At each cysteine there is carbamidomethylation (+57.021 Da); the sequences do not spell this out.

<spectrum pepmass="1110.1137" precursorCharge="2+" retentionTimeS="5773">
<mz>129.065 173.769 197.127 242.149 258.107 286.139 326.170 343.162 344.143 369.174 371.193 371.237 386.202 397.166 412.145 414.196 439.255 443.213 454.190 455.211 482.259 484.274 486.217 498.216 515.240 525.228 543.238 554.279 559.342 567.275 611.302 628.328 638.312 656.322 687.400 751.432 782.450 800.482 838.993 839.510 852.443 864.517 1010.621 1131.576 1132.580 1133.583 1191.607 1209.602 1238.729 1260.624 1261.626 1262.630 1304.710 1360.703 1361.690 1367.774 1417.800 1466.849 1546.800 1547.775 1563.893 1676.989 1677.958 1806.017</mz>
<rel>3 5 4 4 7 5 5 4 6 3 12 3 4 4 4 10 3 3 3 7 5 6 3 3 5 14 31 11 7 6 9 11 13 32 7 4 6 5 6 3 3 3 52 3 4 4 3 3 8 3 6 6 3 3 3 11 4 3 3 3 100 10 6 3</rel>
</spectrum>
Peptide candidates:
- GDLGAELPVEEVPLLQGEIIK (99%)
Formula: C100H167N23O33 | Error: +1.4 ppm | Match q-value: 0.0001 | Measured neutral mass: 2218.213 Da | Stretches of unproven order: G1-L3, E11-V12, P13-L14, G17-K21
Labelled peaks:
ion	m/z
y(14)	1563.893
y(9)	1010.621
b(7)	656.322
b(6)	543.238
b(6)-H2O	525.228
b(7)-H2O	638.312
internal LGAE	371.193
y(12)	1367.774
a(7)	628.328
internal PVEEV	554.279
y(15)	1676.989
b(5)	414.196
y(11)	1238.729
y(5)	559.342
internal GAE	258.107
internal PVEE	455.211
y(6)	687.400
y(15) 2+	838.993
y(14) 2+	782.450
y(7)	800.482
a(6)	515.240
b(3)	286.139
internal PVE	326.170
b(4)	343.162
internal PV	197.127
internal LQ	242.149
a(5)	386.202
y(13)	1466.849
internal GA	129.065
b(12)	1209.602
internal ELPV	439.255
b(9)	852.443
y(16)	1806.017

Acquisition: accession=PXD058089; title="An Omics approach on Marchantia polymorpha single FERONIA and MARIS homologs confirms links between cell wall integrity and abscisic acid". The sample was taken from Marchantia polymorpha. Recorded for this sample: run type: fraction series; material: thallus with rhizoids; pooled conditions: Tak-1, Tak-2, Mpfer-1, Mpmri-1; extract: strong cation exchange fractionation; fraction: SCX fraction 5. The peptides result from digestion with trypsin. Instrument: Q Exactive Plus; fragmentation: HCD.